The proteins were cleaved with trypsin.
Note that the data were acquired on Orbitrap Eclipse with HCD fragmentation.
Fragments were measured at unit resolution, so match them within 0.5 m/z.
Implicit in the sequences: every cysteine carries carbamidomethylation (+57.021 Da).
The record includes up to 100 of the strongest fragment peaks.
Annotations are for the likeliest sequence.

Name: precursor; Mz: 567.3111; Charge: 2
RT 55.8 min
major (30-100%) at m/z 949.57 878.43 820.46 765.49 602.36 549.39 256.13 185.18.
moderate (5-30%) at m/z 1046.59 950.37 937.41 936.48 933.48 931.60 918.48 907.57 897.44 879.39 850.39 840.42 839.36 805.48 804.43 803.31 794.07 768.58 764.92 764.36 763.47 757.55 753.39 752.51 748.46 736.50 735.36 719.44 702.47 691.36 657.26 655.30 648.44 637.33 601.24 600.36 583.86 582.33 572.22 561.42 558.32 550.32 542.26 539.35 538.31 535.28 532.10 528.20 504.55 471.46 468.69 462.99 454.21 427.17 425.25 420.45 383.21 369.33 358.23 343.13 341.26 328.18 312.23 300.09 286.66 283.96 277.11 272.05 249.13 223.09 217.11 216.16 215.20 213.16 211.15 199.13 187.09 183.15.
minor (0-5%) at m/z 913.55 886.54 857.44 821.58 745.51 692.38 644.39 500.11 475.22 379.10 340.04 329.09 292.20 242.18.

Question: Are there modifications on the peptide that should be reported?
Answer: Negative.

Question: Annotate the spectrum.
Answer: b2 185.18 | b3 256.13 | a4 341.26 | y3 343.13 | b4 369.33 | y4-NH3 454.21 | y4 471.46 | p-H2O^2 558.32 | y5 602.36 | y6-NH3 748.46 | y6 765.49 | y7 878.43 | y7+i 879.39 | y8 949.57

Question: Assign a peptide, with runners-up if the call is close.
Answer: ALAIYMQAPR
ID confidence: very high

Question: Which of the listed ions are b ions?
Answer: b2, b3 and b4.

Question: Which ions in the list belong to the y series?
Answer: y3, y4, y5, y6, y7 and y8.